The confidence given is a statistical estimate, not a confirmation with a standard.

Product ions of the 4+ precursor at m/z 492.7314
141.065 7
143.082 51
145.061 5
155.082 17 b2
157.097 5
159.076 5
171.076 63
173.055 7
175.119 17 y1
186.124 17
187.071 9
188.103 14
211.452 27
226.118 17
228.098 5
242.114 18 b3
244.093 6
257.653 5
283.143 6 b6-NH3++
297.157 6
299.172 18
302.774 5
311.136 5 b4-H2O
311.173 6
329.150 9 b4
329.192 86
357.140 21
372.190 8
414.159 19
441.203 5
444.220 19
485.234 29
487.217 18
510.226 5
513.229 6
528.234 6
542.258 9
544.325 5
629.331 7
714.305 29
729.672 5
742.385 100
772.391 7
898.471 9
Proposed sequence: GPSSPRRPYQDMEYER, probability 0.90
Mods: none
Formula: C83H126N26O28S
Monoisotopic mass: 1966.8956 Da
Matched intensity: 10%
Bonds covered: 4 of 15
Order not fixed by the main ion series: G1-P2, P5-E15

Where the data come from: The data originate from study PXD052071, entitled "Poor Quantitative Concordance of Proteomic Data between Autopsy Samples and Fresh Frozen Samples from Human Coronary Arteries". Derived from Homo sapiens. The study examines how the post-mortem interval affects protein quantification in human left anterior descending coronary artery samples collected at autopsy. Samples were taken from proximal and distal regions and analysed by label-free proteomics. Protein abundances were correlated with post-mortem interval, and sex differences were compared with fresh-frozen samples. Experimental condition: material: left anterior descending coronary artery, proximal segment. Proteins were proteolysed with trypsin. Mass spectrometer Q Exactive HF, fragmentation HCD.